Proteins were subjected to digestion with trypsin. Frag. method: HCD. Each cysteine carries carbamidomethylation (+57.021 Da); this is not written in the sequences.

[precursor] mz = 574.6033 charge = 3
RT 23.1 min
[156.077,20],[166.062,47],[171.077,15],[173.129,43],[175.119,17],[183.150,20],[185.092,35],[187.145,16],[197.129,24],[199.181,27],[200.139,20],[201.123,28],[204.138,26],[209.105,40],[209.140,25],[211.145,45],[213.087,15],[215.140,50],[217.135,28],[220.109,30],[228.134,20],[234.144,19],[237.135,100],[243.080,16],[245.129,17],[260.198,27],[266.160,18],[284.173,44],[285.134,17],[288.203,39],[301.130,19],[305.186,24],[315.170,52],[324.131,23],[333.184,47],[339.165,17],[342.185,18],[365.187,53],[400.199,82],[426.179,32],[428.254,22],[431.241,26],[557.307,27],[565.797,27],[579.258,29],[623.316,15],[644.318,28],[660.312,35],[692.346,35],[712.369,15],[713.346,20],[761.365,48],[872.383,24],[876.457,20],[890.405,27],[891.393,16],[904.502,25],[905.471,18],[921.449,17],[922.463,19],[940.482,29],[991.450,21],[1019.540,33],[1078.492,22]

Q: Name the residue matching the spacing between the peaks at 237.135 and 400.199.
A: The residue matching the gap of 163.064 is tyrosine (Y), residue mass 163.063.

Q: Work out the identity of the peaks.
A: 237.135 b2+ | 400.199 b3+ | 761.365 y6+ | 284.173 y2+ | 660.312 y5+ | 644.318 b5+ | 890.405 y7+ | 431.241 y3+ | 209.140 a2+ | 1078.492 y9+ | 991.450 y8+ | 713.346 b6-H2O+ | 266.160 y2-H2O+

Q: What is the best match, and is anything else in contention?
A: VHYPFSTETNDFHK, 0.99

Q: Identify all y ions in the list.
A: y2, y3, y5, y6, y7, y8 and y9.

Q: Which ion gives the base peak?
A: m/z 237.135 represents b2+, namely the first 2 residues (VH), charge 1+.

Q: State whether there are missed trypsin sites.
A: No missed cleavages.

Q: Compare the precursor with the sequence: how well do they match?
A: The calculated m/z equals 574.6021; accordingly, the error equals +2.1 ppm.